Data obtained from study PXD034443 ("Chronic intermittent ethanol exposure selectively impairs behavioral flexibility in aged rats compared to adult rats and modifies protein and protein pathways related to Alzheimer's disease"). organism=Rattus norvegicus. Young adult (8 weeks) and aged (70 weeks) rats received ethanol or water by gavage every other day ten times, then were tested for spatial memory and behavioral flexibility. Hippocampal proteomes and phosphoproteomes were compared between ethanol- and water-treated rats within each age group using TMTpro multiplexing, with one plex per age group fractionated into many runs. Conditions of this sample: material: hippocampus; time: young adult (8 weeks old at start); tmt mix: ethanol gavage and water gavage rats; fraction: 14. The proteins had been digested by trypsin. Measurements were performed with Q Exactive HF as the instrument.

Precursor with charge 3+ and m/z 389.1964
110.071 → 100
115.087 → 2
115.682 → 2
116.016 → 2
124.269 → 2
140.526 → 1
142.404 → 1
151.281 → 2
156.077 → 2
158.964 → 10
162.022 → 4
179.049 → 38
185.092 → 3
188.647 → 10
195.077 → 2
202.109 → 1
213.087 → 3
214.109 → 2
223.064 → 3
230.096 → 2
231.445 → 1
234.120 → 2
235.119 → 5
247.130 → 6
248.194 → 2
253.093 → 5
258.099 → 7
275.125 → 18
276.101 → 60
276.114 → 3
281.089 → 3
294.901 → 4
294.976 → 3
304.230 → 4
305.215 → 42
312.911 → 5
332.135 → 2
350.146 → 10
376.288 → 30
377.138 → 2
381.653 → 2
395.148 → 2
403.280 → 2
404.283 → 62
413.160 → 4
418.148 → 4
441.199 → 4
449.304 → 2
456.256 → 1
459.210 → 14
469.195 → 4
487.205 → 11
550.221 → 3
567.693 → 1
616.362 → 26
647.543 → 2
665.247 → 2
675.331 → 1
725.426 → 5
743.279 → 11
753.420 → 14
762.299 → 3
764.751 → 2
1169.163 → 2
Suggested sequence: [TMTpro]-VPDHHPC[Carbamidomethyl]
How sure: 0.99
Chemical formula: C44[13C]7H77N13[15N]2O14S
Precursor mass error: +0.3 ppm
Bonds covered: 6 of 6
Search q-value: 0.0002
Protein: T-complex protein 1 subunit beta (Cct2, Q5XIM9)
Position in protein: 529-535
Measured neutral mass: 1164.567 Da
Residues whose order the peaks leave open: none
Peaks accounted for:
  179.05 y1 +C[Carbamidomethyl]
  276.10 y2 +P
  413.16 y3 +H
  550.22 y4 +H
  665.25 y5 +D
  762.30 y6 +P
  381.65 y6++
  404.28 b1 +[TMTpro]-V
  616.36 b3 +PD
  753.42 b4 +H
  395.15 y3-H2O
  376.29 a1
  725.43 a4
  185.09 internal PD-CO
  213.09 internal PD
  235.12 internal HP
  247.13 internal HH-CO
  253.09 internal DH
  275.13 internal HH
  350.15 internal PDH
  487.21 internal PDHH
  110.07 imm(H)
  305.22 tag ion